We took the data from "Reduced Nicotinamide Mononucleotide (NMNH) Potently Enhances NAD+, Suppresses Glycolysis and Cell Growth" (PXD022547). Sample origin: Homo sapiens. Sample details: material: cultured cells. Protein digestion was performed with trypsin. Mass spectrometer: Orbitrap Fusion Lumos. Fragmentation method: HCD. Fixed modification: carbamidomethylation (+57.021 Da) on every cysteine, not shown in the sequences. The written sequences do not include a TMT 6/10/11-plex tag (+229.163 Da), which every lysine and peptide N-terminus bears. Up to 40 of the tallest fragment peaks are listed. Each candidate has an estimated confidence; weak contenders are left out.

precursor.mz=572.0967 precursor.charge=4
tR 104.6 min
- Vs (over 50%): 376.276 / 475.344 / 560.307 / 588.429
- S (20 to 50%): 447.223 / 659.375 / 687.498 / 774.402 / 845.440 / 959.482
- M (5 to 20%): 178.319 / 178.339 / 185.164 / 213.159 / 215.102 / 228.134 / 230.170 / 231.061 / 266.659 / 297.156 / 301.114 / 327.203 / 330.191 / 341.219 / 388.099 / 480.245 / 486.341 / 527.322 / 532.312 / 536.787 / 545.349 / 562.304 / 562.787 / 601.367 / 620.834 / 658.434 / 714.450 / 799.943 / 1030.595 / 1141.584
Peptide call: GCIVDANLSVLNLVIVK (confidence 0.99)
Formula: C97[13C]8H183N23[15N]2O28S; Monoisotopic mass: 2284.3594 Da; Precursor mass error: -0.8 ppm; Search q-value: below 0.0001; Residues whose order the peaks leave open: G1-C2, L8-L13
Marked peaks: internal IV-CO = 185.164 | internal IV = 213.159 | internal VD = 215.102 | internal NL = 228.134 | tag ion = 230.170 | internal DAN = 301.114 | internal VLN = 327.203 | internal LNL = 341.219 | y1+ = 376.276 | b2+ = 447.223 | y2+ = 475.344 | a3+ = 532.312 | b3+ = 560.307 | y3+ = 588.429 | b4+ = 659.375 | y4+ = 687.498 | b5+ = 774.402 | b6+ = 845.440 | b7+ = 959.482 | b9-H2O+ = 1141.584